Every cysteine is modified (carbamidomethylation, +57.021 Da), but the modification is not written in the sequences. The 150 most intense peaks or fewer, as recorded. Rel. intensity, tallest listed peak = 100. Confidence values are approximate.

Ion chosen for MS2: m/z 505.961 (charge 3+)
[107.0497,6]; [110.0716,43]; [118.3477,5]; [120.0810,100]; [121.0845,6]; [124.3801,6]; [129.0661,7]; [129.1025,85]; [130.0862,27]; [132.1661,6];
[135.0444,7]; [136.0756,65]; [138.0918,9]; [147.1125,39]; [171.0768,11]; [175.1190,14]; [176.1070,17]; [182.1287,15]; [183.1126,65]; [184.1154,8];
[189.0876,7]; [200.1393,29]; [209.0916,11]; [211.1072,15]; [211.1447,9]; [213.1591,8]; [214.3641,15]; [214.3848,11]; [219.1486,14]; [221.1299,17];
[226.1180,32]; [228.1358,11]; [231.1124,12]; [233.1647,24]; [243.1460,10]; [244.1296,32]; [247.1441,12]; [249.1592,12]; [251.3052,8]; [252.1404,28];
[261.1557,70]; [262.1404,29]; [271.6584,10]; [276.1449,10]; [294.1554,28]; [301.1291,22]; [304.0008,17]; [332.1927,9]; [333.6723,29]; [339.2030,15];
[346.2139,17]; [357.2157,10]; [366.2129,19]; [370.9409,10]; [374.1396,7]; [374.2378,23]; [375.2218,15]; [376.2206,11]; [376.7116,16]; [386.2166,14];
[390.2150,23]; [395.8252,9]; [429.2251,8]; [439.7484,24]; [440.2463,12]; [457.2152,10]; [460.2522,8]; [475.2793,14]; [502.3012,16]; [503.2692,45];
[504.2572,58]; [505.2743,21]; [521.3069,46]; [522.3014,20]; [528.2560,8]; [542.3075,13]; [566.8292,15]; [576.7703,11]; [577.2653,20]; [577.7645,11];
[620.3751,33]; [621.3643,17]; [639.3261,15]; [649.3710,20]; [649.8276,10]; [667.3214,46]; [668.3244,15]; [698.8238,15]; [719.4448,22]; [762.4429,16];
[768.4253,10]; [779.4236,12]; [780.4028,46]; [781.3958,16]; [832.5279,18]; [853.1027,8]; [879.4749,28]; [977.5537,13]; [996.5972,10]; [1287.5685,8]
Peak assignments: 147.1125 y1, 261.1557 y2, 374.2378 y3, 521.3069 y4, 620.3751 y5, 719.4448 y6, 832.5279 y7, 566.8292 y9++, 228.1358 b2, 129.1025 y1-H2O, 130.0862 y1-NH3, 243.1460 y2-H2O, 244.1296 y2-NH3, 357.2157 y3-NH3, 211.1072 b2-NH3, 366.2129 b4-H2O, 503.2692 b5-H2O, 504.2572 b5-NH3, 252.1404 b5-H2O++, 667.3214 b6-NH3, 333.6723 b6-H2O++, 779.4236 b7-H2O, 780.4028 b7-NH3, 390.2150 b7-H2O++, 879.4749 b8-NH3, 439.7484 b8-H2O++, 977.5537 b9-H2O, 200.1393 a2, 213.1591 int IV, 219.1486 int VF-CO, 247.1441 int VF, 294.1554 int GVH, 301.1291 int HY, 346.2139 int VVF, 376.2206 int YIV, 457.2152 int GVHY, 110.0716 imm H, 120.0810 imm F, 136.0756 imm Y, 121.0845 imm F M+1, 440.2463 b8-H2O++ M+1, 668.3244 b6-NH3 M+1
Suggested sequence: QVGVHYIVVFLNK (firm, 99%)
Calculated monoisotopic mass: 1514.8609 Da
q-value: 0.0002
Protein: Elongation factor Tu (tuf, A0AAI8QHM7)
Species: Helicobacter cinaedi
Neutral mass: 1514.861 Da

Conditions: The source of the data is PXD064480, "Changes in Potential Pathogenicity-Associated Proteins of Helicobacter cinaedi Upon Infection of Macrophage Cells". The sample is from Helicobacter cinaedi CCUG 18818 = ATCC BAA-847. Sample details: strain: ATCC BAA-847. Cleavage enzyme: trypsin. Spectra from Q Exactive HF.